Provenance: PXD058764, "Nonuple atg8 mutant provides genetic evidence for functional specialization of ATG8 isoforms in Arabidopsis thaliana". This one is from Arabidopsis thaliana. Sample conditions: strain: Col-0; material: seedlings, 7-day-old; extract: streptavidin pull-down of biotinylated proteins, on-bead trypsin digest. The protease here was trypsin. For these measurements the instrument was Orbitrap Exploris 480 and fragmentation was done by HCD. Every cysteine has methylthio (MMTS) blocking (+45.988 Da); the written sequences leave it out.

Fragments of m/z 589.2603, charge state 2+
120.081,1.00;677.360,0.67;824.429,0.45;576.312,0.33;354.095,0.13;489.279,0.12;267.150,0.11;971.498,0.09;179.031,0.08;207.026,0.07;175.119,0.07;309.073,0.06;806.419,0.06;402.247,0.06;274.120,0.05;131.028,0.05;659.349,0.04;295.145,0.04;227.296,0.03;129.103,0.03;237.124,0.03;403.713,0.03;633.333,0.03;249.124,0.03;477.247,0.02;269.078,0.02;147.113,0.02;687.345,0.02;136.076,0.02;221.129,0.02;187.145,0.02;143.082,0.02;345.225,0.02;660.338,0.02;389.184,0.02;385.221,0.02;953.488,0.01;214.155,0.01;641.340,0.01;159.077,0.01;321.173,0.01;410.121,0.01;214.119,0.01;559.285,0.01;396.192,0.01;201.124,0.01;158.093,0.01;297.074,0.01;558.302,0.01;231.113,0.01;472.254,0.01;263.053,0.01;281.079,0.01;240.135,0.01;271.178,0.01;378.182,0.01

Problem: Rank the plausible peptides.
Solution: GCFFTSSGGLR (near certain)

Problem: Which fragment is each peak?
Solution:
* 175.119 = y1
* 345.225 = y3
* 402.247 = y4
* 489.279 = y5
* 576.312 = y6
* 677.360 = y7
* 824.429 = y8
* 971.498 = y9
* 207.026 = b2
* 354.095 = b3
* 158.093 = y1-NH3
* 271.178 = y2-NH3
* 385.221 = y4-NH3
* 472.254 = y5-NH3
* 558.302 = y6-H2O
* 559.285 = y6-NH3
* 659.349 = y7-H2O
* 660.338 = y7-NH3
* 806.419 = y8-H2O
* 403.713 = y8-H2O^2
* 953.488 = y9-H2O
* 477.247 = y9-H2O^2
* 179.031 = a2
* 221.129 = int(FT-CO)
* 231.113 = int(FT-H2O)
* 249.124 = int(FT)
* 267.150 = int(FF-CO)
* 269.078 = int(CF-CO)
* 295.145 = int(FF)
* 297.074 = int(CF)
* 378.182 = int(FFT-H2O)
* 396.192 = int(FFT)
* 120.081 = imm(F)

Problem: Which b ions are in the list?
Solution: b2 and b3.

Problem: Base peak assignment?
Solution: The ion imm(F) gives the peak at m/z 120.081; it corresponds to the immonium ion of phenylalanine.

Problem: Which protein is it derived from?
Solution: DUF3700 domain-containing protein (At5g43830, A0A178U6D3), residues 189 to 199 (other genes whose proteins hold it: 2).

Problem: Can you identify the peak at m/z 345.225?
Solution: m/z 345.225 is y3: the last 3 residues (GLR), charge 1+.